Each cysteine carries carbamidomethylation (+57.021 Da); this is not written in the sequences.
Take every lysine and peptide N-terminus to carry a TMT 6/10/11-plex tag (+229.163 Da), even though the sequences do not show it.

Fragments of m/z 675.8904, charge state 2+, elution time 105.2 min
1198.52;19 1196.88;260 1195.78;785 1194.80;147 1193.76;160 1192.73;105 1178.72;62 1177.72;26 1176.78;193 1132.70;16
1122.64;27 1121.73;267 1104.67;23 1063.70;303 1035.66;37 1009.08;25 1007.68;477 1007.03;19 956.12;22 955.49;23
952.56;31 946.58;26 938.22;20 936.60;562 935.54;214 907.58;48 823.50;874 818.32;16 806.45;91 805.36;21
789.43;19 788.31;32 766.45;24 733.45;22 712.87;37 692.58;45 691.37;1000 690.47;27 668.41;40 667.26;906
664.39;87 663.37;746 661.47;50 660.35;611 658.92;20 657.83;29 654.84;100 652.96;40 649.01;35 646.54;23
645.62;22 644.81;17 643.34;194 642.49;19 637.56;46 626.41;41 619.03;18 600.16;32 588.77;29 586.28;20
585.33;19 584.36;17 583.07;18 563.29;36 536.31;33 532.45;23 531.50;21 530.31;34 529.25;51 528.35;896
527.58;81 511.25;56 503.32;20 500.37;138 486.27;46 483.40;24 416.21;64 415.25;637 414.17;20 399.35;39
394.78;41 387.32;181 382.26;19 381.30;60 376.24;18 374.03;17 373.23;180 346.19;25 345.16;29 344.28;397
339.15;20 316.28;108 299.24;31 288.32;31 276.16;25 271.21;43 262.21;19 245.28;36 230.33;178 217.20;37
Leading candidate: NAIYPFQLR
P(correct): 99%
PTMs: only the fixed ones; Elemental formula: C61[13C]4H100N15[15N]O15; Share of listed intensity explained: 63%; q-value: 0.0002; Measured neutral mass: 1349.766 Da; Order taken from the database: none
What each peak is: y2 +LR 288.32 | y4 +FQ 563.29 | y5 +P 660.35 | y6 +Y 823.50 | y7 +I 936.60 | y8 +A 1007.68 | b1 +N 344.28 | b2 +A 415.25 | b3 +I 528.35 | b4 +Y 691.37 | b6 +PF 935.54 | b7 +Q 1063.70 | b8 +L 1176.78 | y2-NH3 271.21 | y3-NH3 399.35 | y5-NH3 643.34 | y6-NH3 806.45 | a1 316.28 | a2 387.32 | a3 500.37 | a6 907.58 | a7 1035.66 | precursor-H2O 2+ 667.26 | b3 13C 529.25 | y5 13C 661.47 | b8 13C 1177.72

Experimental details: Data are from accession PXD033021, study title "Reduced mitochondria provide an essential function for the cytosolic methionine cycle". The sample was prepared from Paratrimastix pyriformis. Sample conditions: material: cells; tmt channels: differential centrifugation subcellular fractions (LOPIT). Digestion of the proteins employed trypsin. Spectra were recorded on Orbitrap Fusion using CID fragmentation. The fragment scans are low resolution (about ±0.5 m/z).